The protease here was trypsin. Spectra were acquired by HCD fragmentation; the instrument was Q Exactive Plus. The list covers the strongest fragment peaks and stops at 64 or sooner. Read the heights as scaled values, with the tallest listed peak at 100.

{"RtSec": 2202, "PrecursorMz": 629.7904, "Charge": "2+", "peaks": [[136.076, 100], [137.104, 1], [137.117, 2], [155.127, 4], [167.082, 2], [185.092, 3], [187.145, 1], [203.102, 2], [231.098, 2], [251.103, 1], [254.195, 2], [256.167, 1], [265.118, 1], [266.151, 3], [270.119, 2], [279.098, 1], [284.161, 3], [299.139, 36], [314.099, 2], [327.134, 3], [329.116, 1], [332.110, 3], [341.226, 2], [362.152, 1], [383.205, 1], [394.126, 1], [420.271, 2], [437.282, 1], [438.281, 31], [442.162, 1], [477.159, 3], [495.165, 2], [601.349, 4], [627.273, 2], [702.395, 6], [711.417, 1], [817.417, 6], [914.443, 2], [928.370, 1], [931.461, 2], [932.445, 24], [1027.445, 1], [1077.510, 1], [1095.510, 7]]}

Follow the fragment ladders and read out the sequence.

The neutral mass is 1257.566 Da for the 2+ precursor at m/z 629.7904.

In the y series, reading runs from the C-terminus and begins at water plus a proton (19.018):
y1 155.127: +136.109 = K(+8.01)
y2 254.195: +99.068 = V
y3 341.226: +87.031 = S
y4 438.281: +97.055 = P
y5 601.349: +163.068 = Y
y6 702.395: +101.046 = T
y7 817.417: +115.022 = D
y8 932.445: +115.028 = D
y9 1095.510: +163.065 = Y
From the end of the y ladder to the whole peptide (MH+): 163.06 = Y

b series, reading in from the N-terminus, initial value a proton (1.007):
b2 327.134: +326.127 = a gap consistent with Y + Y
b3 442.162: +115.028 = D

Sequence matched: YYDDTYPSVK[Label:13C(6)15N(2)] (theoretical mass 1257.564 Da).

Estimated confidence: 99%
Fragment matches:
- 155.127: y1
- 254.195: y2
- 341.226: y3
- 438.281: y4
- 601.349: y5
- 702.395: y6
- 817.417: y7
- 932.445: y8
- 1095.510: y9
- 327.134: b2
- 442.162: b3
- 137.117: y1-H2O
- 420.271: y4-H2O
- 914.443: y8-H2O
- 1077.510: y9-H2O
- 299.139: a2
- 167.082: int PS-H2O
- 185.092: int PS
- 251.103: int YD-CO
- 265.118: int TY
- 266.151: int PSV-H2O
- 279.098: int YD
- 284.161: int PSV
- 314.099: int DDT-H2O
- 332.110: int DDT
- 394.126: int YDD
- 136.076: Y immonium